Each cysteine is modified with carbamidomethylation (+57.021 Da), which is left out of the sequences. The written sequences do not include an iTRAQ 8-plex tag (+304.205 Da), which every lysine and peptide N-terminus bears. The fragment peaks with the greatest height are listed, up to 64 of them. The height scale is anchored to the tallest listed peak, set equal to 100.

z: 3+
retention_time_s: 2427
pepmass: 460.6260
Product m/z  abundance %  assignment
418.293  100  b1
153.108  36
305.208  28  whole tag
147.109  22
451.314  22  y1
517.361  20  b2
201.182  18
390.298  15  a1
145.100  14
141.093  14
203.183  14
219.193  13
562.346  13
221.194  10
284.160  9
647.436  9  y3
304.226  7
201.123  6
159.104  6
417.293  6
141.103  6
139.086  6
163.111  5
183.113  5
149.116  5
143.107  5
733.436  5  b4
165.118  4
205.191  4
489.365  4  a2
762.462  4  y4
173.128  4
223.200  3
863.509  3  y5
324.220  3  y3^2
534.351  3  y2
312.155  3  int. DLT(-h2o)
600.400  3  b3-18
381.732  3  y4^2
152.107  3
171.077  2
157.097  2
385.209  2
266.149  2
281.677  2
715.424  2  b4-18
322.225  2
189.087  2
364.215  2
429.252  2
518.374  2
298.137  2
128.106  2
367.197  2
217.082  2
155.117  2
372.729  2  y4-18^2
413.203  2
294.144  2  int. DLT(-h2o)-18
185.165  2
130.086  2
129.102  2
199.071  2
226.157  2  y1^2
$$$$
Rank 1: LVTDLT(-h2o)K [0.45] or IVTDLT(-h2o)K [0.45]

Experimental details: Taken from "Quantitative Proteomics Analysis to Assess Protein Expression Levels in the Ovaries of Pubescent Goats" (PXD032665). This sample is of Capra hircus origin. Recorded for this sample: strain: Anhui white goat; material: ovary; itraq mix: prepubertal and pubertal ovaries. The enzyme used for digestion was trypsin. MS used: Q Exactive HF.